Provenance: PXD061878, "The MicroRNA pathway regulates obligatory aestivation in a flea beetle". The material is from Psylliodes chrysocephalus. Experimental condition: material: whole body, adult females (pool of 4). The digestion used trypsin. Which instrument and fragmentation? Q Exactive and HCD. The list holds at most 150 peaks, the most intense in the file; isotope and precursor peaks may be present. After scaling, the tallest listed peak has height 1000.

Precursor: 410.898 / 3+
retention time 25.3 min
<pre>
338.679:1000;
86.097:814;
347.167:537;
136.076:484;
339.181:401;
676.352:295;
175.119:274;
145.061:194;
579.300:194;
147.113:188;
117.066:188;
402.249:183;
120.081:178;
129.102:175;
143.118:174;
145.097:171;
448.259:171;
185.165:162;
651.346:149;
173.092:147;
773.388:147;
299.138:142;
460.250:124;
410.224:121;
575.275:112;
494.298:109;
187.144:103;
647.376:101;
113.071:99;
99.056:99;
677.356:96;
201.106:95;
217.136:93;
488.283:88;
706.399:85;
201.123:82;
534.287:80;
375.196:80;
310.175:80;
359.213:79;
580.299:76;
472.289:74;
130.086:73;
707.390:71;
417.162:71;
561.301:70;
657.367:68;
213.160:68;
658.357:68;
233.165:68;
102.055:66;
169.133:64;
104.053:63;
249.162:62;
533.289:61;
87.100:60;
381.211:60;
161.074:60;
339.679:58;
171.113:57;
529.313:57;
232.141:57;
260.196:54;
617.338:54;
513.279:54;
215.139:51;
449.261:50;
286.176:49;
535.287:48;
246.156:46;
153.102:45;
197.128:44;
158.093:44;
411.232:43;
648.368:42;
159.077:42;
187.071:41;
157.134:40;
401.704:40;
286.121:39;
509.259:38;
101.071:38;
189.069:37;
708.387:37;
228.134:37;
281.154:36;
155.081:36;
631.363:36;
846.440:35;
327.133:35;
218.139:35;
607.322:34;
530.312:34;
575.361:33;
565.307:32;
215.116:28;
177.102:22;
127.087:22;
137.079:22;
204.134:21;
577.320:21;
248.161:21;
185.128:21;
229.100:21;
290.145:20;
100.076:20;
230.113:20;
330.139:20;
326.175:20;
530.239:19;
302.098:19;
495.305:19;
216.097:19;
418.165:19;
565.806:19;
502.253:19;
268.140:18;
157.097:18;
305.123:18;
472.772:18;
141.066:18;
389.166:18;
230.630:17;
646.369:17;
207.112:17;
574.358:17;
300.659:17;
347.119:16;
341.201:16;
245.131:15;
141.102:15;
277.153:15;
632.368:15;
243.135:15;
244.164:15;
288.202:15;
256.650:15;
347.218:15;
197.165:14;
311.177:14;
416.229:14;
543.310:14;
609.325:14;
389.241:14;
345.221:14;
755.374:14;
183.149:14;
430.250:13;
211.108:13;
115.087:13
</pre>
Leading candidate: TALVTGASQGIGR
Estimated confidence: 0.99
Chemical formula: C51H91N17O18
Matched intensity: 18%
Backbone bonds with an ion: 9 of 12
Protein's organism: Psylliodes chrysocephalus
Measured neutral mass: 1229.672 Da
Residues the ladder does not order: T1-A2, T5-G6, S8-Q9
Ions assigned:
86.097 imm(L/I)
87.100 imm(L/I) isotope
101.071 imm(Q)
145.097 a2
155.081 b2-18
158.093 y1-17
173.092 b2
175.119 y1
215.116 y2-17
232.141 y2
286.176 b3
300.659 y6-17(2+)
345.221 y3
402.249 y4
513.279 y5-17
543.310 b6
617.338 y6
846.440 y9
Probably mixed in: KMVLGEDIGDR/3 at m/z 411.55, with y2 290.145, y3 347.167, b3 359.213, y4 460.250, b5 529.313, y5 575.275, b6 658.357, b7 773.388